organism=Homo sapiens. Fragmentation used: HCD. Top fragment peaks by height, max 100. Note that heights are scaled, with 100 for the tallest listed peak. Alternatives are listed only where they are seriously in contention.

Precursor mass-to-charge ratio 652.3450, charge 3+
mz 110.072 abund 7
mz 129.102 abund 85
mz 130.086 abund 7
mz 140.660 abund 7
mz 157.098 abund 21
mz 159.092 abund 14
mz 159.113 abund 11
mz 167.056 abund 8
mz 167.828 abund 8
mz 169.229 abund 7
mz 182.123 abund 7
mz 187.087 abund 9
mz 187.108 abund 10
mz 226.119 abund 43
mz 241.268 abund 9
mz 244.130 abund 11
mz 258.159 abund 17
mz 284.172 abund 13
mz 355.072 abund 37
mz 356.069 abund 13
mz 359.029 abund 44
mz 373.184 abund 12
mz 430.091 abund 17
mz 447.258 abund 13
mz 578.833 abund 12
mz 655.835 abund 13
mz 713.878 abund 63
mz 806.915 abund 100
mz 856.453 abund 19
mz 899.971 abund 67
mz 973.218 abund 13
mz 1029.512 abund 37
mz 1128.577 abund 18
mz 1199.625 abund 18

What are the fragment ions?
immonium H (110.072) | a2 (129.102) | y1-17 (130.086) | b2 (157.098) | immonium W (159.092) | int(VS-28) (159.113) | int(VS) (187.108) | b3-18 (226.119) | b3 (244.130) | y2 (284.172) | int(DRT) (373.184) | y11-17^2 (655.835) | y12^2 (713.878) | y13^2 (806.915) | y14^2 (856.453) | y15^2 (899.971) | y8 (1029.512) | y9 (1128.577) | y10 (1199.625)

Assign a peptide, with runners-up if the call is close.
GVSVWVQAVEMDRTLHK
Probability correct: 0.99

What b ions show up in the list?
b2 and b3.

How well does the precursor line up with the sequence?
Referenced to the computed m/z of 652.3438, the error is +1.9 ppm.